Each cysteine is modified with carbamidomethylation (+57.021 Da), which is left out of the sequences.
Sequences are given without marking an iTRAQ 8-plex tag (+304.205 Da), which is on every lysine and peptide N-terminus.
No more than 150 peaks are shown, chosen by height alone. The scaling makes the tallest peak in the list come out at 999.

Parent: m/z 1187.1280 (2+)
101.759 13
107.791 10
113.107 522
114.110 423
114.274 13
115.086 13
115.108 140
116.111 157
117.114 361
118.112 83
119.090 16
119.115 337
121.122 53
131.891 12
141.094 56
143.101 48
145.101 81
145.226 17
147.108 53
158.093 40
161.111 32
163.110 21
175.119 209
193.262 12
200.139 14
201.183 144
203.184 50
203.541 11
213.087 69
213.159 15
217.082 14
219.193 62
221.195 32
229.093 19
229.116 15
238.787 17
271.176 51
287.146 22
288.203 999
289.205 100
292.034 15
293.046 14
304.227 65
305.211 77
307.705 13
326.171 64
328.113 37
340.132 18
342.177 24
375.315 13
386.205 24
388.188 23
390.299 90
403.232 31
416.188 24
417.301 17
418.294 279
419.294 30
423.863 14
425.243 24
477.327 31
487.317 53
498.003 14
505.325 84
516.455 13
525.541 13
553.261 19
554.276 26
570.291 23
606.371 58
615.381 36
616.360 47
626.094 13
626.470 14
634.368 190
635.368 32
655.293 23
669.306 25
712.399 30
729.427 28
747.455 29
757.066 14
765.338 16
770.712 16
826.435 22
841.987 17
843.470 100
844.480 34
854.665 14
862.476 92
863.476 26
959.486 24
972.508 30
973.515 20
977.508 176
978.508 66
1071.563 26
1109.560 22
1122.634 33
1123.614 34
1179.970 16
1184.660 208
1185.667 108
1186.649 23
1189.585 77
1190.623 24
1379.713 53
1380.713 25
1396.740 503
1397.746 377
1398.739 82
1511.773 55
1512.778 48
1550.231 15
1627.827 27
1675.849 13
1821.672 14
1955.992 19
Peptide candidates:
- LSEIDDPDLVENNLVDLR (very strong, 99%)
Mods: only the fixed ones
Elemental formula: C95[13C]7H169N26[15N]O37
Error: +1.5 ppm
Explained intensity: 83%
Backbone bonds with an ion: 15 of 17
Protein: Acyl desaturase (PHATRDRAFT_55137, B7GCV0)
Neutral mass: 2372.241 Da
Stretches of unproven order: P7-D8, L14-V15
What each peak is:
175.12 → y1 +R
288.20 → y2 +L
403.23 → y3 +D
615.38 → y5 +LV
729.43 → y6 +N
843.47 → y7 +N
972.51 → y8 +E
1071.56 → y9 +V
1184.66 → y10 +L
1396.74 → y12 +PD
1511.77 → y13 +D
418.29 → b1 +L
505.33 → b2 +S
634.37 → b3 +E
747.46 → b4 +I
862.48 → b5 +D
977.51 → b6 +D
1189.59 → b8 +PD
158.09 → y1-NH3
271.18 → y2-NH3
386.21 → y3-NH3
712.40 → y6-NH3
826.44 → y7-NH3
1379.71 → y12-NH3
487.32 → b2-H2O
616.36 → b3-H2O
959.49 → b6-H2O
1627.83 → b12-NH3
390.30 → a1
477.33 → a2
606.37 → a3
213.09 → internal DP
213.16 → internal LV
217.08 → internal SE
229.09 → internal NN
229.12 → internal ID
326.17 → internal PDL
328.11 → internal DDP
342.18 → internal NNL
305.21 → whole tag
113.11 → reporter
114.11 → reporter
115.11 → reporter
116.11 → reporter
117.11 → reporter
118.11 → reporter
119.12 → reporter
121.12 → reporter
289.21 → y2 M+1
419.29 → b1 M+1
635.37 → b3 M+1
844.48 → y7 M+1
863.48 → b5 M+1
973.52 → y8 M+1
978.51 → b6 M+1
1185.67 → y10 M+1
1380.71 → y12-NH3 M+1
1397.75 → y12 M+1
1398.74 → y12 M+2
1512.78 → y13 M+1

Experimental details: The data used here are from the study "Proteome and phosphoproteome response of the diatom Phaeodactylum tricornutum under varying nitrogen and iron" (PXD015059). The sample material stems from Phaeodactylum tricornutum. The sample: material: cells. The digestion used trypsin. What were the spectra measured on? LTQ Orbitrap Velos.